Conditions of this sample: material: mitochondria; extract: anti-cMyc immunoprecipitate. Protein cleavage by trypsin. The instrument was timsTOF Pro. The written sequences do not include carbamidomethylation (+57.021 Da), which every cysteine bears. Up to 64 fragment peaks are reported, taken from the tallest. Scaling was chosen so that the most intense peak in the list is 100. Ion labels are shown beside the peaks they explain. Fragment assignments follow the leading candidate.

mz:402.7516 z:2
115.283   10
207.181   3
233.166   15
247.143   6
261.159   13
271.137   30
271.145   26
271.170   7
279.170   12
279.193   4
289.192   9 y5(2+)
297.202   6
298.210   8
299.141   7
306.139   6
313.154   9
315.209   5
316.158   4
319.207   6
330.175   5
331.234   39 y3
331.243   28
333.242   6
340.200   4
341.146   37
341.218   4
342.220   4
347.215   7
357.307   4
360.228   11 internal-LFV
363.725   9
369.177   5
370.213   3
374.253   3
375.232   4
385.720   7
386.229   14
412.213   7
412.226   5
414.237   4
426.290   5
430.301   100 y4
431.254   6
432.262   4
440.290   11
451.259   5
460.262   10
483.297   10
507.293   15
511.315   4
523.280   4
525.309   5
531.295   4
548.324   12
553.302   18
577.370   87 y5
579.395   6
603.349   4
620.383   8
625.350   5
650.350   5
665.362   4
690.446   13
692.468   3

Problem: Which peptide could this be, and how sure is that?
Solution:
1) NLFVLAK - 90%

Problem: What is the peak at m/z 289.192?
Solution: Ion: y5(2+). m/z: 289.192. Corresponds to the last 5 residues (FVLAK), charge 2+.

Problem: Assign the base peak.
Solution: The peak at m/z 430.301 is y4: the last 4 residues (VLAK), charge 1+.